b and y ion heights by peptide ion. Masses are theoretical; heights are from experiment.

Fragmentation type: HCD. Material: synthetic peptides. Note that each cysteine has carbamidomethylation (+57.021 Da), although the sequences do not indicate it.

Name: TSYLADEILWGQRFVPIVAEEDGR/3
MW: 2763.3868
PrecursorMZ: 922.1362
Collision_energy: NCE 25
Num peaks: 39
175.119 1 y1
189.087 9 b2
232.140 12 y2
347.167 2 y3
352.150 34 b3
388.183 1 y7++
465.234 16 b4
476.210 3 y4
493.251 36 y9++
536.271 9 b5
542.785 1 y10++
605.253 4 y5
651.298 4 b6
676.290 9 y6
694.370 7 y12++
758.399 9 y13++
767.388 21 b13++
775.358 14 y7
780.341 8 b7
786.910 46 y14++
840.923 9 b14++
879.950 41 y15++
888.442 4 y8
890.457 9 b15++
893.425 9 b8
936.492 35 y16++
985.495 100 y9
993.034 17 y17++
1006.509 8 b9
1057.555 16 y18++
1084.563 5 y10
1115.069 44 y19++
1150.587 71 y20++
1192.589 5 b10
1207.129 28 y21++
1231.632 4 y11
1249.610 1 b11
1288.661 14 y22++
1779.906 6 b15

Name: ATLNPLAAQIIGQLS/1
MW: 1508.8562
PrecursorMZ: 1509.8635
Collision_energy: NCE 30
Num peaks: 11
173.092 5 b2
400.219 25 b4
517.298 8 y5
610.356 30 b6
681.393 60 b7
752.430 62 b8
880.489 100 b9
993.573 81 b10
1106.657 16 b11
1110.652 11 y11
1291.737 8 b13

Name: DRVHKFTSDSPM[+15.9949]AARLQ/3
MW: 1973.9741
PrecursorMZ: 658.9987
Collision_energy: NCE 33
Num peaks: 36
147.076 36 y1
254.635 4 b4++
260.160 7 y2
272.135 15 b2
318.682 57 b5++
353.189 7 y6++
371.204 10 b3
392.217 60 b6++
401.716 100 y7++
416.262 10 y3
442.741 23 b7++
445.232 10 y8++
486.257 20 b8++
487.299 24 y4
508.263 70 b4
543.770 41 b9++
558.336 58 y5
587.286 36 b10++
635.812 6 b11++
636.358 30 b5
705.371 24 y6
709.330 3 b12++
734.367 4 y13++
744.849 3 b13++
783.426 8 b6
802.424 48 y7
858.418 3 b15++
884.474 3 b7
889.456 19 y8
971.506 3 b8
1004.483 6 y9
1086.533 15 b9
1091.515 6 y10
1173.565 8 b10
1192.563 6 y11
1339.631 2 y12

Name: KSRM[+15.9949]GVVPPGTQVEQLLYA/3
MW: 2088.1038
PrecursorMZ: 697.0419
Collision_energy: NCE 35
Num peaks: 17
216.134 2 b2
253.118 98 y2
366.202 2 y3
372.235 2 b3
387.718 11 b7++
436.245 3 b8++
513.282 5 b10++
563.805 8 b11++
627.835 56 b12++
675.361 6 b6
677.369 52 b13++
741.890 52 b14++
774.429 44 b7
805.920 100 b15++
862.462 60 b16++
871.482 4 b8
919.004 35 b17++